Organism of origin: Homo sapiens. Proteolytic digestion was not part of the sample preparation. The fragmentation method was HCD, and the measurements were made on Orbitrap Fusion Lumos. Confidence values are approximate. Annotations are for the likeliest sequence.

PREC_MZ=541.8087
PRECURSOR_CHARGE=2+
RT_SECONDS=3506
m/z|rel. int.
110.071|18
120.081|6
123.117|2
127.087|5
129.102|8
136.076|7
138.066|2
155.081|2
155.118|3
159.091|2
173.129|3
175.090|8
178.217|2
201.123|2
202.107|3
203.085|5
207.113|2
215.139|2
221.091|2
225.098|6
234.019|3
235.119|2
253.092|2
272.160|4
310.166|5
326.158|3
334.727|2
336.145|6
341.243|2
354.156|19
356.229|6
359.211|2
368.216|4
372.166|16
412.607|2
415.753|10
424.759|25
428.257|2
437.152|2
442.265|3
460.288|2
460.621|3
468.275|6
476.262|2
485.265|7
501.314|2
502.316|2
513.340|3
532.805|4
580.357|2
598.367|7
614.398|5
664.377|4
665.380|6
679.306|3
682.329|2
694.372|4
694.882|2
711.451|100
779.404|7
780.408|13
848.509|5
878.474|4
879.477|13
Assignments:
110.07  imm. H
120.08  imm. F
207.11  a2
225.10  int SH
235.12  int HP
354.16  b3-H2O
356.23  y6 2+
372.17  b3
424.76  y7 2+
468.28  y8 2+
476.26  b8 2+
532.81  parent-H2O 2+
580.36  int PNVIR
614.40  y5
682.33  b6
711.45  y6
848.51  y7
Sequences that fit:
#1 FSHPNVIRL (very strong)
Modified residues: none
Precursor mass error: -0.4 ppm
Share of listed intensity explained: 55%
Protein match: Tyrosine-protein kinase Mer (MERTK, Q12866)
Position in protein: 644-652
Neutral mass: 1081.603 Da
Residues whose order the peaks leave open: N5-V6, I7-R8